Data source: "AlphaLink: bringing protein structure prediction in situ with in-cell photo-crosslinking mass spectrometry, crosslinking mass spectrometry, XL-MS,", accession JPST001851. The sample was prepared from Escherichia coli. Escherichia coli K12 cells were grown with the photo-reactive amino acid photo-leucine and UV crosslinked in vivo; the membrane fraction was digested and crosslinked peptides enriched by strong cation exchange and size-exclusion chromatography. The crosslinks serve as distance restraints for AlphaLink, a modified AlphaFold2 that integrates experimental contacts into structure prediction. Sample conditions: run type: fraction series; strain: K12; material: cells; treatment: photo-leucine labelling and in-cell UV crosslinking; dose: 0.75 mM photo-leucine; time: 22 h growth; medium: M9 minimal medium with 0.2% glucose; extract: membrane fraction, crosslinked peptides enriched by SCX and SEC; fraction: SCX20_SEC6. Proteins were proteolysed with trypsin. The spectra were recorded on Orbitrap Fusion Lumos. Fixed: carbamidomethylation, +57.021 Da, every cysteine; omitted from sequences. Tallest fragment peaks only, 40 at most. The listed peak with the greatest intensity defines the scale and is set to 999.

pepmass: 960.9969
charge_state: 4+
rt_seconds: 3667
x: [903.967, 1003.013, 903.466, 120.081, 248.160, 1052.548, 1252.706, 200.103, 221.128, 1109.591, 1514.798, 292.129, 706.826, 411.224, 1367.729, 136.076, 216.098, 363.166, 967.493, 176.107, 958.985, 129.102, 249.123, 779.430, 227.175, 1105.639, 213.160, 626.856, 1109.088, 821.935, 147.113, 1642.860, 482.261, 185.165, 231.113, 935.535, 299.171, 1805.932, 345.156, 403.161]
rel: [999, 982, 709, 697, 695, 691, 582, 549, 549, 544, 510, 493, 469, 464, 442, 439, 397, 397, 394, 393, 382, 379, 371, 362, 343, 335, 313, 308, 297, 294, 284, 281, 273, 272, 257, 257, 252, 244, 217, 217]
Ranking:
- FTNTSGFANKTQDVLLVAQYQFDFGLRPSIAYTK (0.99)
Modifications: none | Formula: C177H266N44O52 | Error: +1.6 ppm | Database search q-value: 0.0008 | Source protein: Outer membrane porin F (ompF, P02931) | Location: 266-299 | Species: Escherichia coli | Observed mass: 3839.958 Da | Order taken from the database: F1-T2, T4-D13, V14-L15, G25-L26, P28-I30
Peak identities: 120.08: immonium F; 129.10: y1-H2O; 136.08: immonium Y; 147.11: y1; 185.17: internal VL-CO; 200.10: internal AQ; 213.16: internal VL; 216.10: internal TN; 221.13: a2; 227.18: internal LL; 231.11: b2-H2O; 248.16: y2; 249.12: b2; 292.13: internal QY; 299.17: internal VAQ; 345.16: b3-H2O; 363.17: b3; 411.22: y3; 482.26: y4; 626.86: y11(2+); 706.83: b13(2+); 779.43: y7; 821.94: y14(2+); 903.47: y15(2+); 903.97: y15(2+)+i; 935.54: y8; 958.99: y16-NH3(2+); 967.49: y16(2+); 1003.01: y17(2+); 1052.55: y18(2+); 1105.64: y10; 1109.09: y19(2+); 1109.59: y19(2+)+i; 1252.71: y11; 1367.73: y12; 1514.80: y13; 1642.86: y14; 1805.93: y15